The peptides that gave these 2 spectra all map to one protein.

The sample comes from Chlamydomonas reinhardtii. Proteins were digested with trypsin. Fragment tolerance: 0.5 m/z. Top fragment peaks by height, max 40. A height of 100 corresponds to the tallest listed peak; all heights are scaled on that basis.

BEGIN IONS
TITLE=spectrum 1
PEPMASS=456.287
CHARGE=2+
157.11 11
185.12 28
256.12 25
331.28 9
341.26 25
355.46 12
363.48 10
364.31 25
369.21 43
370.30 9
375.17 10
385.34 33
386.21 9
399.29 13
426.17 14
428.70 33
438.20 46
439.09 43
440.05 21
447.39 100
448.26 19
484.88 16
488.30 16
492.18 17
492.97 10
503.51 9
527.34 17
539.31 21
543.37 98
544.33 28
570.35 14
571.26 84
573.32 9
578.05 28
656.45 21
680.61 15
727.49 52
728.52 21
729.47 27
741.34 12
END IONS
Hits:
- LAALSAPLR (prob. 99%)
Fragment matches: {"y(3) +PLR": 385.34, "y(5) +SA": 543.37, "y(6) +L": 656.45, "y(7) +A": 727.49, "y(7)++": 364.31, "b(2) +LA": 185.12, "b(3) +A": 256.12, "b(4) +L": 369.21, "b(6) +SA": 527.34, "a(4)": 341.26, "y(1)-H2O or a(2)": 157.11, "prec-H2O++": 447.39, "b(4) isotope": 370.30, "y(3) isotope": 386.21, "y(5) isotope": 544.33, "y(7) isotope": 728.52}

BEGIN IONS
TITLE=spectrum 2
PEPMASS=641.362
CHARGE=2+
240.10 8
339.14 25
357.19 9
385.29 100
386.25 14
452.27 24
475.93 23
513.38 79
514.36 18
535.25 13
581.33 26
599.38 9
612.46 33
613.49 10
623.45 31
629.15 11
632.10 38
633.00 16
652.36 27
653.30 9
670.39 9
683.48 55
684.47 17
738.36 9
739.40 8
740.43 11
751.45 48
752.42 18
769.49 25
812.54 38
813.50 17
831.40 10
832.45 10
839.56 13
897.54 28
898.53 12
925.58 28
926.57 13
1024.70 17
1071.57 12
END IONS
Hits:
- EQVLEAVQPLR (prob. 99%)
Fragment matches: {"y(3) +PLR": 385.29, "y(4) +Q": 513.38, "y(5) +V": 612.46, "y(6) +A": 683.48, "y(7) +E": 812.54, "y(8) +L": 925.58, "y(9) +V": 1024.70, "b(3) +EQV": 357.19, "b(5) +LE": 599.38, "b(6) +A": 670.39, "b(7) +V": 769.49, "b(8) +Q": 897.54, "b(2)-H2O": 240.10, "b(3)-H2O": 339.14, "b(4)-H2O": 452.27, "b(5)-H2O": 581.33, "b(6)-H2O": 652.36, "b(7)-H2O": 751.45, "prec-H2O++": 632.10, "y(3) isotope": 386.25, "y(4) isotope": 514.36, "y(5) isotope": 613.49, "b(6)-H2O isotope": 653.30, "y(6) isotope": 684.47, "y(7) isotope": 813.50, "b(8) isotope": 898.53, "y(8) isotope": 926.57}

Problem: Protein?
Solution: DUF4042 domain-containing protein (CHLRE_03g166600v5, A0A2K3DWR4).